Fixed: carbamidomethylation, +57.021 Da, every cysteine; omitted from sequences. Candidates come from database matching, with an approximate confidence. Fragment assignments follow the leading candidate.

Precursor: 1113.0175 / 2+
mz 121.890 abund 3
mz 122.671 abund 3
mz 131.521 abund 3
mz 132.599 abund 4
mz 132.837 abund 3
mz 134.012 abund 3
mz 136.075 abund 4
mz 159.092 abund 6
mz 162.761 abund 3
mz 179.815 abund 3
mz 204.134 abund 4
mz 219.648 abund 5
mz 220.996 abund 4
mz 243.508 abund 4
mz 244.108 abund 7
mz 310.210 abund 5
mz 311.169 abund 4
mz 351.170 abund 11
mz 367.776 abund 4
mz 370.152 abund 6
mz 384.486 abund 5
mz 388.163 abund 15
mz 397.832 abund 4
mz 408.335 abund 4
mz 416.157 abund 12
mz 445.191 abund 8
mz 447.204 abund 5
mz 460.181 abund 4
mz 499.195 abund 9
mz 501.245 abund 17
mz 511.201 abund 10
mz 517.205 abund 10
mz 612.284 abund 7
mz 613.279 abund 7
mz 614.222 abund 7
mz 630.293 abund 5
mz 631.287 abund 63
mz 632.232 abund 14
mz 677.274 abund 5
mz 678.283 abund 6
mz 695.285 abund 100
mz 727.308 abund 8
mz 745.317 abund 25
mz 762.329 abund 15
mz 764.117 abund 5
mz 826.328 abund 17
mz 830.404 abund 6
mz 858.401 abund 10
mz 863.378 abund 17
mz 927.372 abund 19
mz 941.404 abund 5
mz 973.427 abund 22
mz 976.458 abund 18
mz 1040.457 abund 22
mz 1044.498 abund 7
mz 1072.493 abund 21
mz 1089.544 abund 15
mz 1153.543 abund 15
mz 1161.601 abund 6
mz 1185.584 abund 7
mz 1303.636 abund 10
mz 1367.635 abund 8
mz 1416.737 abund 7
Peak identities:
immonium W	159.09
y2	204.13
internal-GW	244.11
y3	351.17
internal-N[Deamidated]GGW	416.16
internal-TDID	445.19
y4-CH4SO	447.20
internal-GWTD	460.18
y4	511.20
b6-H2O	612.28
b6	630.29
y6-CH4SO	631.29
y6-H2O	677.27
y6	695.29
b7-H2O	727.31
b7	745.32
y7-CH4SO	762.33
y7	826.33
a8	830.40
b8	858.40
y8-CH4SO	863.38
y8	927.37
b9	973.43
y9-CH4SO	976.46
y9	1040.46
a10	1044.50
b10	1072.49
y10-CH4SO	1089.54
y10	1153.54
b11	1185.58
y12-CH4SO	1303.64
y12	1367.64
Interpretation: IN[Deamidated]GGWTDIDVIITMPSCM[Oxidation]GK (probable)
Mods: deamidation on N2 and oxidation on M18; Elemental formula: C95H153N23O32S3; Calculated mass: 2224.0214 Da; Precursor mass error: -0.4 ppm; Share of listed intensity explained: 73%; Backbone bonds with an ion: 12 of 19; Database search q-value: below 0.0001; Observed mass: 2224.020 Da; Order not shown by the fragments: I1-T6, P15-S16, G19-K20

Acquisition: organism=Prevotella intermedia ATCC 25611 = DSM 20706. Sample conditions: strain: ATCC 25611. Cleavage enzyme: trypsin. For these measurements the instrument was Orbitrap Fusion Lumos.